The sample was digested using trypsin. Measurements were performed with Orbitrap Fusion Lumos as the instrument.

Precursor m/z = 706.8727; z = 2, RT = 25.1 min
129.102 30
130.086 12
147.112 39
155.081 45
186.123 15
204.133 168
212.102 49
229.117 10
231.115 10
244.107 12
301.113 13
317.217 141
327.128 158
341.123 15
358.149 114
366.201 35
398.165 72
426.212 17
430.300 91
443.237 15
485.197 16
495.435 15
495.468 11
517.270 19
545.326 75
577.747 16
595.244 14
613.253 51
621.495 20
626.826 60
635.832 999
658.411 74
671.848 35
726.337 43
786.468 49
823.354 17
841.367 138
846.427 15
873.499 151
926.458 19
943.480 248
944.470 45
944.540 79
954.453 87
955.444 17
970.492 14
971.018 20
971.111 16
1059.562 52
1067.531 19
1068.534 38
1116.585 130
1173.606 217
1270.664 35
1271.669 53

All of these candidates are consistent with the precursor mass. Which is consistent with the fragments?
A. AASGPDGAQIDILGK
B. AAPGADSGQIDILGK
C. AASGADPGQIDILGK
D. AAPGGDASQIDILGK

Answer: D

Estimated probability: 99%
Labelled peaks: y13^2 at 635.83 | y12 at 1173.61 | y2 at 204.13 | internal PGGD at 327.13 | y8 at 873.50 | y3 at 317.22 | y11 at 1116.59 | y4 at 430.30 | y9 at 944.54 | y5 at 545.33 | y6 at 658.41 | internal PGGDA at 398.17 | y13-H2O^2 at 626.83 | y13 13C at 1271.67 | y10 at 1059.56 | y7 at 786.47 | internal PGG at 212.10 | internal PG at 155.08 | y1 at 147.11 | y13 at 1270.66 | y1-H2O at 129.10 | internal PGGDAS at 485.20 | y2-H2O at 186.12 | internal GGDA at 301.11 | y1-NH3 at 130.09 | internal ID at 229.12